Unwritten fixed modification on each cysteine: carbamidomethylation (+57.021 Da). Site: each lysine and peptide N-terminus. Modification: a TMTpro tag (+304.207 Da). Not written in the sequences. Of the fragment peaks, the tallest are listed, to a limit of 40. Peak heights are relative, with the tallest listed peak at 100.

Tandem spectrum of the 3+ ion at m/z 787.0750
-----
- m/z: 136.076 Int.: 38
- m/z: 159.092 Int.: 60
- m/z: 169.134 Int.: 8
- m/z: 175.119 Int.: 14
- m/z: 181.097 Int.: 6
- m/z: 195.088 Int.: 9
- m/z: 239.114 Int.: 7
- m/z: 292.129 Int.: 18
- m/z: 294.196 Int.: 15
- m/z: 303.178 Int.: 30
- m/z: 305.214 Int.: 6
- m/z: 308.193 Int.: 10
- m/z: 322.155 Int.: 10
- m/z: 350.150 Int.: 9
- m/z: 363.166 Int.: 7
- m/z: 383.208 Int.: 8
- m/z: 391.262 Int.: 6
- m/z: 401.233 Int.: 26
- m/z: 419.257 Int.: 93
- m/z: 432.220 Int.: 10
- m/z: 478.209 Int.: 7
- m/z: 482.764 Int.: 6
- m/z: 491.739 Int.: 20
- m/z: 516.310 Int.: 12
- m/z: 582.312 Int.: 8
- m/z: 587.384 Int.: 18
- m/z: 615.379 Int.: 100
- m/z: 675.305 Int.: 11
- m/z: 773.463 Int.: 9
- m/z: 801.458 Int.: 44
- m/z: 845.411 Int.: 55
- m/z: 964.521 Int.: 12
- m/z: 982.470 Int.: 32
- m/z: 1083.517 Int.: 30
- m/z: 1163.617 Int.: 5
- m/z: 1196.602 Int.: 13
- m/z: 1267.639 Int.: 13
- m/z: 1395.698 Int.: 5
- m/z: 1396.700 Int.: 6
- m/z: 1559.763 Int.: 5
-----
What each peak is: 136.076 is immonium Y | 159.092 is immonium W | 175.119 is y1 | 195.088 is int HG | 239.114 is int TH | 292.129 is int YQ | 303.178 is y2 | 305.214 is intact tag | 322.155 is int WY-28 | 350.150 is int WY | 363.166 is int YQA | 383.208 is int PVW | 391.262 is a1 | 419.257 is b1 | 432.220 is y3 | 478.209 is int WYQ | 491.739 is y8(2+) | 516.310 is b2 | 587.384 is a3 | 615.379 is b3 | 675.305 is y5 | 773.463 is a4 | 801.458 is b4 | 845.411 is y7 | 964.521 is b5 | 982.470 is y8 | 1083.517 is y9 | 1163.617 is b7 | 1196.602 is y10 | 1267.639 is y11 | 1395.698 is y12 | 1396.700 is y12 13C
Likeliest peptide: NPVWYQALTHGLNEEQR
Confidence: 99%
Share of listed intensity explained: 89%; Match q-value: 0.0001; Species: Rattus norvegicus; Order taken from the database: G11-L12, N13-E14

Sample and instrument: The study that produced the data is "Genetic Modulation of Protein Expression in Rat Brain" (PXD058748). The sample was sourced from Rattus norvegicus. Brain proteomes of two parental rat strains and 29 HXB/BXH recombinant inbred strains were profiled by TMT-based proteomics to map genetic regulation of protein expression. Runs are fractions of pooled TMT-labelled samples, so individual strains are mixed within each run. Experimental condition: material: whole brain. Enzymatic digestion was performed using trypsin. The fragmentation method was HCD, and the measurements were made on Orbitrap Fusion.